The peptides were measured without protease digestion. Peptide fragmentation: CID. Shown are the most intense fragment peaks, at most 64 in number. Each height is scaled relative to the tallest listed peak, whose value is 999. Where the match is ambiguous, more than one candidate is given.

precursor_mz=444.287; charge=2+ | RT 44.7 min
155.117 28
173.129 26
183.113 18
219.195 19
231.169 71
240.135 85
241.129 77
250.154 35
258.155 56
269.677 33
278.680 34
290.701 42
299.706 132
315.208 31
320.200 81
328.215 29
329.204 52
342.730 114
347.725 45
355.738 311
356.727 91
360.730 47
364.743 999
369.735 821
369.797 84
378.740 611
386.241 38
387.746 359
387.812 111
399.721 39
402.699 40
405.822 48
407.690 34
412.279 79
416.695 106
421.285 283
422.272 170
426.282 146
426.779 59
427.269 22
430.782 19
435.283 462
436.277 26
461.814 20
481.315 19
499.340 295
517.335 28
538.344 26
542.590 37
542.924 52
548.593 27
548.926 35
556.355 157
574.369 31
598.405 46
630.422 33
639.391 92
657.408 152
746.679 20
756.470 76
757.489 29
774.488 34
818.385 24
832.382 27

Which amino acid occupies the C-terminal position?
Leucine or isoleucine (L/I)

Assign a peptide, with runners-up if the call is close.
TRLKGTVL
Estimated confidence: very high
Close rivals: n/a

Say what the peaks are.
b7-H2O++ at 369.74; b7++ at 378.74; prec-H2O++ at 435.28; b4 at 499.34; b5 at 556.36; b6 at 657.41; b6-H2O at 639.39; b6-H2O++ at 320.20; b2-NH3 at 241.13; b7 at 756.47; y2 at 231.17; b2 at 258.16; b6++ at 329.20; internal-KGTV at 386.24; b5++ at 278.68; b5-H2O++ at 269.68; y6 at 630.42; y5 at 517.34; b5-H2O at 538.34

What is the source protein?
Zinc finger protein 687 (ZNF687, Q8N1G0), residues 394 to 401.

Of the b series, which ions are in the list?
b2, b4, b5, b6 and b7.

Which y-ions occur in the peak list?
y2, y5 and y6.